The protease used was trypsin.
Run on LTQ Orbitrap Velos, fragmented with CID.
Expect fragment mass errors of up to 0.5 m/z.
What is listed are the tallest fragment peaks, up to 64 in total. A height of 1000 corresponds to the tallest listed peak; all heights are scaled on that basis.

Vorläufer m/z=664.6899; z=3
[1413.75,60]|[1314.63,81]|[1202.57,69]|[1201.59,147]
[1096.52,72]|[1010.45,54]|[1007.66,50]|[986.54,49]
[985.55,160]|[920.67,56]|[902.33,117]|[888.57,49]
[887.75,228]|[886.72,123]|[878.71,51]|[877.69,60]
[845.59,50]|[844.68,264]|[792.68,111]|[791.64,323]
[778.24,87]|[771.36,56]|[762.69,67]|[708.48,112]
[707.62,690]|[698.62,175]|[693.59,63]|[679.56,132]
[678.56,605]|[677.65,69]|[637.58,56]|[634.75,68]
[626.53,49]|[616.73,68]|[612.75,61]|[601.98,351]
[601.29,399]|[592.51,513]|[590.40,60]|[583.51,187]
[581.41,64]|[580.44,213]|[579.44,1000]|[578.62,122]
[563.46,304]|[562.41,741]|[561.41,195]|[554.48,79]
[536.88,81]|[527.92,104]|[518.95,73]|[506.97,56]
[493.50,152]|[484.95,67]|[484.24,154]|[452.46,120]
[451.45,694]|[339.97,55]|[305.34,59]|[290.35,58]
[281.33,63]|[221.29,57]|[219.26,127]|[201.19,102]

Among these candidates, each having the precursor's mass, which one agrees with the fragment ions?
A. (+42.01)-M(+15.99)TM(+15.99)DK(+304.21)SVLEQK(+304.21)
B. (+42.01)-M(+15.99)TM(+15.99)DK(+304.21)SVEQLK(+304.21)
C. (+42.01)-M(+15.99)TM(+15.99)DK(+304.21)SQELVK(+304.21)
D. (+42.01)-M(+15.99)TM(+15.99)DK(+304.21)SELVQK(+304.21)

D, i.e. (+42.01)-M(+15.99)TM(+15.99)DK(+304.21)SELVQK(+304.21).

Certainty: firm
Interpreted peaks: 290.35 -> y2²⁺ | 339.97 -> y3²⁺ | 451.45 -> y1 | 452.46 -> y1 iso1 | 484.24 -> b5-H2O²⁺ | 493.50 -> b5²⁺ | 527.92 -> b6-H2O²⁺ | 536.88 -> b6²⁺ | 561.41 -> y2-H2O | 562.41 -> y2-NH3 or y9-H2O³⁺ | 579.44 -> y2 | 580.44 -> y2 iso1 | 592.51 -> b7-H2O²⁺ | 601.29 -> b7²⁺ | 678.56 -> y3 | 679.56 -> y3 iso1 | 698.62 -> b9-H2O²⁺ | 707.62 -> b9²⁺ | 771.36 -> b10²⁺ | 778.24 -> y8²⁺ | 791.64 -> y4 | 792.68 -> y4 iso1 | 902.33 -> y10²⁺ | 920.67 -> y5 | 985.55 -> b5 | 986.54 -> b5 iso1 | 1007.66 -> y6 | 1201.59 -> b7 | 1202.57 -> b7 iso1 | 1314.63 -> b8 | 1413.75 -> b9